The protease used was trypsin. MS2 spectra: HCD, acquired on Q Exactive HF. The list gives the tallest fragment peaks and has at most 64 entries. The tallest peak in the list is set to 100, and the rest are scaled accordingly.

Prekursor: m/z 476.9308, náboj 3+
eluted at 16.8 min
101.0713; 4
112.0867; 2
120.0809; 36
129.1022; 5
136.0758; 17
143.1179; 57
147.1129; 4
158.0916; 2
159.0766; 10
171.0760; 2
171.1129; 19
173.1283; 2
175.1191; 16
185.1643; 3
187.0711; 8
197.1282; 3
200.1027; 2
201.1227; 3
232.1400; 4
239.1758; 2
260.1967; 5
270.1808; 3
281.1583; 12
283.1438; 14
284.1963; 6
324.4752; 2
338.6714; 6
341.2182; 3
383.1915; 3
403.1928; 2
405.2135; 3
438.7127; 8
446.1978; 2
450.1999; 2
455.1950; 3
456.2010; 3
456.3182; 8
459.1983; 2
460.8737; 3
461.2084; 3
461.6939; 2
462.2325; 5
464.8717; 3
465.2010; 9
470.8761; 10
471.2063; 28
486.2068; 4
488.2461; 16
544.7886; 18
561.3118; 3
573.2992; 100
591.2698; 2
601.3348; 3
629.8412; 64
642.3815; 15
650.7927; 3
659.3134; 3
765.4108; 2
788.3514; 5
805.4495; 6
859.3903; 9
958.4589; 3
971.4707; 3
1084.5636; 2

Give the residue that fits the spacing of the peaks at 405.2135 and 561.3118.
The gap equals 156.0983 and corresponds to arginine (R), which has a residue mass of 156.1011.

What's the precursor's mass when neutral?
Taking the proton mass 1.00728 off the m/z and then multiplying by 3 gives 1427.771 Da.

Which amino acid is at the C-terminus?
Arginine [R].

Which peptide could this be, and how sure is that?
1. GIIGLVAEDRTER	0.99

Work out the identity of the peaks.
y1 at 175.1191; y3 at 405.2135; y4 at 561.3118; y4^2 at 281.1583; y5^2 at 338.6714; y6^2 at 403.1928; y7^2 at 438.7127; y8^2 at 488.2461; y9^2 at 544.7886; y10^2 at 573.2992; y11^2 at 629.8412; b2 at 171.1129; b3 at 284.1963; b4 at 341.2182; y1-17 at 158.0916; y5-17 at 659.3134; y6-17 at 788.3514; y7-17 at 859.3903; y8-17 at 958.4589; a2 at 143.1179; int(GLV) at 270.1808; imm R-17 at 112.0867

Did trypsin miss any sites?
1, after R10.

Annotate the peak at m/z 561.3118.
The signal at m/z 561.3118 corresponds to y4, namely the last 4 residues (RTER), charge 1+.

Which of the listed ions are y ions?
y1, y3, y4, y5, y6, y7, y8, y9, y10 and y11.